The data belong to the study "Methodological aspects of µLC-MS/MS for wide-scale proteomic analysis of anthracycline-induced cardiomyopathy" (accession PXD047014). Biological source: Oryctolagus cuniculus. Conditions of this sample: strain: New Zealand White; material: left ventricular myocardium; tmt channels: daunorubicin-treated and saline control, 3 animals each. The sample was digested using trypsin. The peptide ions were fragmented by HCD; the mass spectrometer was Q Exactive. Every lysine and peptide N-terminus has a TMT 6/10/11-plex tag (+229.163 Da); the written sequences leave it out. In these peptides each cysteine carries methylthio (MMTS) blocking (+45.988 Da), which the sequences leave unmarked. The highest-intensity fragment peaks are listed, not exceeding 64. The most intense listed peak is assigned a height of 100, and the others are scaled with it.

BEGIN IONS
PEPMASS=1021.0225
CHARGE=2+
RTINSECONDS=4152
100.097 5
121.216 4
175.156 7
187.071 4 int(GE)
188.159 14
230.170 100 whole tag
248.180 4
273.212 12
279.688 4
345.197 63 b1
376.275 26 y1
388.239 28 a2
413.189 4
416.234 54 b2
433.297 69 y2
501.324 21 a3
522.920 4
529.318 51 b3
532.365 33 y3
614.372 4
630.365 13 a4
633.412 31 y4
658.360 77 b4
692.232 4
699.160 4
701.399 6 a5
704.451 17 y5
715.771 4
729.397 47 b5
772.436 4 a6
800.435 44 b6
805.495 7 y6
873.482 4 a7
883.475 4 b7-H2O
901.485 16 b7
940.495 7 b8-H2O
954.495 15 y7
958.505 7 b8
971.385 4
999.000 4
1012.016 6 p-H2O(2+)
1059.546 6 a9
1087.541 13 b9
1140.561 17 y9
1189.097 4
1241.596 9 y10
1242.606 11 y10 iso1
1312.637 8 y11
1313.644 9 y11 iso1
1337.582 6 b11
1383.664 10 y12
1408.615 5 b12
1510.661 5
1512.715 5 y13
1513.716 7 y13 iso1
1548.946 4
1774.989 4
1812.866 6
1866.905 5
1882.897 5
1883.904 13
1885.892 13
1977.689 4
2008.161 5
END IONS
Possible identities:
1. DALEAATGECTATVGK (99%)
PTMs: only the fixed ones
Explained intensity: 85%
Backbone bonds with an ion: 15 of 15
Organism: Oryctolagus cuniculus
Observed mass: 2040.030 Da
Stretches of unproven order: none